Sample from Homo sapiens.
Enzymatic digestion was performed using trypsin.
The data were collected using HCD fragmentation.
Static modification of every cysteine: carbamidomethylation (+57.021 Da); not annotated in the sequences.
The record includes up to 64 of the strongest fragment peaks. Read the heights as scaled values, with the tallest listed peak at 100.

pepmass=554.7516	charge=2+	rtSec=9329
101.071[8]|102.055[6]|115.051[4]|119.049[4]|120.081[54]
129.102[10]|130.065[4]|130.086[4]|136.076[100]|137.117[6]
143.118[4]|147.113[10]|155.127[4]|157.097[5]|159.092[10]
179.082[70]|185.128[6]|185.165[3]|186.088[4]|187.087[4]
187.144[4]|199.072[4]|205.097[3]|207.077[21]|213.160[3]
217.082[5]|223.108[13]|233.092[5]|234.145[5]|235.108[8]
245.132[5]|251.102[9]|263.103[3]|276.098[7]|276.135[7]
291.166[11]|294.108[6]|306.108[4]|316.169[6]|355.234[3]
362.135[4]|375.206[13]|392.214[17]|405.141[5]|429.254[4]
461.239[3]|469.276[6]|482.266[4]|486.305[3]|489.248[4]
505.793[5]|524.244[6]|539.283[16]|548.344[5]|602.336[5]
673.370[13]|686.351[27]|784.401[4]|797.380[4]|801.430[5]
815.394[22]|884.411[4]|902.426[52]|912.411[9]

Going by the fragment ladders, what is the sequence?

At charge 2+, a precursor m/z of 554.7516 gives a neutral mass of 1107.489 Da.

y series from the C-terminal end, starting value H2O + H+ (19.018):
y1 147.113: +128.095 = K
y2 234.145: +87.032 = S
y3 291.166: +57.021 = G
y4 392.214: +101.048 = T
y5 539.283: +147.069 = F
y6 686.351: +147.068 = F
y7 815.394: +129.043 = E
y8 902.426: +87.032 = S
From the last y ion to the whole peptide (MH+): 206.07 = Y with the terminal +43.01

b ions: N-terminus first, starting mass one proton (1.007):
b1 207.077: +206.070 = Y with the terminal +43.01
b2 294.108: +87.031 = S

Calculated mass 1107.487 Da; matched peptide [+43.0058]-YSEFFTGSK.

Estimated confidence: 0.99
Fragment ions: 147.113 (y1 +K), 234.145 (y2 +S), 291.166 (y3 +G), 392.214 (y4 +T), 539.283 (y5 +F), 686.351 (y6 +F), 815.394 (y7 +E), 902.426 (y8 +S), 207.077 (b1 +[+43.0058]-Y), 294.108 (b2 +S), 129.102 (y1-H2O), 130.086 (y1-NH3), 797.380 (y7-H2O), 884.411 (y8-H2O), 276.098 (b2-H2O), 405.141 (b3-H2O), 179.082 (a1), 199.072 (internal-SE-H2O), 217.082 (internal-SE), 102.055 (E immonium), 120.081 (F immonium), 136.076 (Y immonium)